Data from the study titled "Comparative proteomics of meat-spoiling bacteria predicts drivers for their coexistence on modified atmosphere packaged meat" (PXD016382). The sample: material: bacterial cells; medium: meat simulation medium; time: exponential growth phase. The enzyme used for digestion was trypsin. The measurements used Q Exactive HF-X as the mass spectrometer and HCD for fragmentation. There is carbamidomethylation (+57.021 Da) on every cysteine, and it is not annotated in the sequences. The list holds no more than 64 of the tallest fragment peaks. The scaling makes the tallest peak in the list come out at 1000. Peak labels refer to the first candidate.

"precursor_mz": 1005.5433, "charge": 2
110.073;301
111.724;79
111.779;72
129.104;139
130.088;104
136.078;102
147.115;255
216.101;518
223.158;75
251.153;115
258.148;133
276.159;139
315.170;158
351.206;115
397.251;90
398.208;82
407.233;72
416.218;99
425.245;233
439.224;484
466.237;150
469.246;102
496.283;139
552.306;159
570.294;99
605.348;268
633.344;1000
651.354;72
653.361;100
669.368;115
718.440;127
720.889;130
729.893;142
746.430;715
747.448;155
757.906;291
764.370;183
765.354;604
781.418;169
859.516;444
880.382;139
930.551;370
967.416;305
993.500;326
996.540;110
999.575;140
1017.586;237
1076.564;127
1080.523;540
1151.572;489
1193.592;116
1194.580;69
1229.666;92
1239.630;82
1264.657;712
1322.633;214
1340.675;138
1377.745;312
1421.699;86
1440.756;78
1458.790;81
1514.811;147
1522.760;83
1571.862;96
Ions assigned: immonium H at 110.07, y(1)-H2O at 129.10, y(1)-NH3 at 130.09, immonium Y at 136.08, y(1) at 147.12, HI-CO internal at 223.16, HI internal at 251.15, y(2)-H2O at 258.15, y(2) at 276.16, a(4) at 397.25, b(4)-H2O at 407.23, b(4) at 425.25, y(3) at 439.22, b(5) at 496.28, y(4) at 552.31, a(6) at 605.35, b(6) at 633.34, y(5) at 653.36, b(14)-H2O^2+ at 720.89, b(14)^2+ at 729.89, b(7) at 746.43, y(13)^2+ at 757.91, y(6) at 781.42, b(8) at 859.52, b(9) at 930.55, y(8) at 993.50, precursor-H2O^2+ at 996.54, b(10)-H2O at 999.58, b(10) at 1017.59, y(10) at 1151.57, b(12) at 1229.67, y(11) at 1264.66, y(12) at 1377.75, b(14)-H2O at 1440.76, b(14) at 1458.79, y(13) at 1514.81, b(15) at 1571.86
Peptide: [-17.0265]-QVTLAHIIASPDQTIYEK (prob. 99%)
Modified residues: cyclisation to pyroglutamate on the N-terminus
Calculated mass: 2009.0470 Da
Error: +12.5 ppm
Share of listed intensity explained: 66%
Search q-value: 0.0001
From protein: BMC domain-containing protein (RAK27_04035, A0AAW9JMK6)
Protein positions: 16-33
Protein's organism: Carnobacterium maltaromaticum
Measured neutral mass: 2009.072 Da